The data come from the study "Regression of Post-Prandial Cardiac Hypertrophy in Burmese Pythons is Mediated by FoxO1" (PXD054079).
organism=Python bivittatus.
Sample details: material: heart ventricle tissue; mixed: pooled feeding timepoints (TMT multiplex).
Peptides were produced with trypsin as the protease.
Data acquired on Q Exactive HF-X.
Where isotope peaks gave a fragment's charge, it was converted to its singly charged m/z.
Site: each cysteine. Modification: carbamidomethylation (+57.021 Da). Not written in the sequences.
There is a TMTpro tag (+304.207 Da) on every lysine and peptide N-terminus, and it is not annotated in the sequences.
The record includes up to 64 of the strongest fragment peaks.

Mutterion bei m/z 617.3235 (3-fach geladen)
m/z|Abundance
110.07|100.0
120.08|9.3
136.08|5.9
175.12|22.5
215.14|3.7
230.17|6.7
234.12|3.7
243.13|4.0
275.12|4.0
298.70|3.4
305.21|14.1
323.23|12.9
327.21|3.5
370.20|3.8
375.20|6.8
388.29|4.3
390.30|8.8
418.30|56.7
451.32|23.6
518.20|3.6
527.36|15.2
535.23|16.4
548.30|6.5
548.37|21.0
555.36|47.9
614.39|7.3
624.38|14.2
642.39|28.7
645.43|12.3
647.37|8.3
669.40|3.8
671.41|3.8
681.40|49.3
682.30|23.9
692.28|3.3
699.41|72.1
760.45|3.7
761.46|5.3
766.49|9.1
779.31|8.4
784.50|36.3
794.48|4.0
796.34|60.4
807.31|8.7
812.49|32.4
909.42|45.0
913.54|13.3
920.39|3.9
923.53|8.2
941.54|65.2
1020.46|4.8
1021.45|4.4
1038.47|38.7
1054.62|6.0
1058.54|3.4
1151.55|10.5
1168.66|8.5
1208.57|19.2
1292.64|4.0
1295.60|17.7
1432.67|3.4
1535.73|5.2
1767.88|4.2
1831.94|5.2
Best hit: LHSGLEINFCAER 99%
Mods: only the fixed ones
Calculated mass: 1848.9477 Da
Precursor error: +0.5 ppm
Backbone bonds with an ion: 11 of 12
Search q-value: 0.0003
Protein: Transmembrane protein 143 isoform X1 (TMEM143, A0A9F5MT19)
Protein positions: 393-405
Species: Python bivittatus
Fragment matches: y1 +R at 175.12 | y3 +AE at 375.20 | y4 +C at 535.23 | y5 +F at 682.30 | y6 +N at 796.34 | y7 +I at 909.42 | y8 +E at 1038.47 | y9 +L at 1151.55 | y10 +G at 1208.57 | y11 +S at 1295.60 | y12 +H at 1432.67 | b1 +L at 418.30 | b2 +H at 555.36 | b3 +S at 642.39 | b4 +G at 699.41 | b5 +L at 812.49 | b6 +E at 941.54 | b7 +I at 1054.62 | b8 +N at 1168.66 | y4-NH3 at 518.20 | y6-NH3 at 779.31 | y8-H2O at 1020.46 | y8-NH3 at 1021.45 | b3-H2O at 624.38 | b4-H2O at 681.40 | b5-H2O at 794.48 | b6-H2O at 923.53 | a1 at 390.30 | a2 at 527.36 | a3 at 614.39 | a5 at 784.50 | a6 at 913.54 | internal-LE-CO at 215.14 | internal-LE at 243.13 | imm H at 110.07 | imm F at 120.08 | cleaved tag at 305.21